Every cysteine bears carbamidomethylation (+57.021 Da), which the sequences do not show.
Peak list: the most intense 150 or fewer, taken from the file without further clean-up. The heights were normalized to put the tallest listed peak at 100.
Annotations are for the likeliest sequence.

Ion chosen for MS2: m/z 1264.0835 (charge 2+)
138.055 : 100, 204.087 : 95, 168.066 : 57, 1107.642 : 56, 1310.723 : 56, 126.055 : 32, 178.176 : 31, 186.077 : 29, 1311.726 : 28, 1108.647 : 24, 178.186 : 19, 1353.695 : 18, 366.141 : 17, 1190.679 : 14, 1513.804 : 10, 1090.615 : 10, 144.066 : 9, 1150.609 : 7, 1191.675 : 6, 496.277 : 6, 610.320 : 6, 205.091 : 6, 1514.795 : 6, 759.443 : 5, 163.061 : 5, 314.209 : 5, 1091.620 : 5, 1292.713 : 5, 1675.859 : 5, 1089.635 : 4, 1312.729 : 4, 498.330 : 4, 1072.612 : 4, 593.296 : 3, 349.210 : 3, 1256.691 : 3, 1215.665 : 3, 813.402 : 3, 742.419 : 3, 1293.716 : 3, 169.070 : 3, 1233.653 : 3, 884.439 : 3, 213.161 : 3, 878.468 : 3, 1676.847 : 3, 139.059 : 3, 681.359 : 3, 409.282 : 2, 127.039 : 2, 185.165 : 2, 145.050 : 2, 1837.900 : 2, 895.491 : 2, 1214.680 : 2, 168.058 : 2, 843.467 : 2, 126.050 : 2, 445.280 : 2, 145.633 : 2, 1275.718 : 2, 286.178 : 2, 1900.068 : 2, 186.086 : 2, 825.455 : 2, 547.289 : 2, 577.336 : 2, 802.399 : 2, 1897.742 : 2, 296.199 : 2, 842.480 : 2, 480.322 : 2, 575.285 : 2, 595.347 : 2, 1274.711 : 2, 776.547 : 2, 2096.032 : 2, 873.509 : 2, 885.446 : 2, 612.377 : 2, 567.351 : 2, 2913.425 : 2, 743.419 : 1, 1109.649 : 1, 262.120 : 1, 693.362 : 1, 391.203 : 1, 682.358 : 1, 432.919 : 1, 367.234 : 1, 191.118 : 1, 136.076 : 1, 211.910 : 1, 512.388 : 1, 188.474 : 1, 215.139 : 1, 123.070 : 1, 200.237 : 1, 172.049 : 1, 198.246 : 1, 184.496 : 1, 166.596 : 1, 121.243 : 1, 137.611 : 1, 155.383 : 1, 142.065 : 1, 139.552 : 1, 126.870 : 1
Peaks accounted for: 138.055 HexNAc fragment oxonium; 139.059 HexNAc fragment oxonium 13C; 144.066 HexNAc fragment oxonium; 168.066 HexNAc-2H2O oxonium; 169.070 HexNAc-2H2O oxonium 13C; 185.165 a2; 186.077 HexNAc-H2O oxonium; 186.086 internal AN; 204.087 HexNAc oxonium; 205.091 HexNAc oxonium 13C; 213.161 b2; 215.139 internal LT; 262.120 internal NF; 286.178 internal TLA; 296.199 b3-H2O; 314.209 b3; 349.210 y3; 366.141 HexHexNAc oxonium; 409.282 b4-H2O; 480.322 b5-H2O; 496.277 y4; 498.330 b5; 593.296 y5-NH3; 595.347 b6-NH3; 610.320 y5; 612.377 b6; 681.359 y6; 682.358 y6 13C; 742.419 b7-NH3; 743.419 b7-NH3 13C; 759.443 b7; 842.480 b8-H2O; 843.467 b8-NH3; 878.468 y8-NH3; 895.491 y8; 1107.642 Y0; 1108.647 Y0 13C; 1109.649 Y0 13C2; 1310.723 Y1; 1311.726 Y1 13C; 1312.729 Y1 13C2; 1513.804 Y2; 1514.795 Y2 13C; 1675.859 Y3; 1837.900 Y4
Top hit: VLTLAN[+1419.5022]FTTK
Certainty: probable
Also possible: -
Theoretical neutral mass: 2526.1358 Da
Protein match: Thy-1 membrane glycoprotein (Thy1, P01831)
Species: Mus musculus
Measured neutral mass: 2526.152 Da
Stretches of unproven order: V1-L2, T8-K10

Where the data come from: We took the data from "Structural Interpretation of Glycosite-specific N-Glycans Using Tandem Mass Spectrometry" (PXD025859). The sample: organism: Mus musculus; material: brain; treatment: fucosidase. Proteolytic enzyme: trypsin. For these measurements the instrument was Orbitrap Fusion Lumos and fragmentation was done by HCD.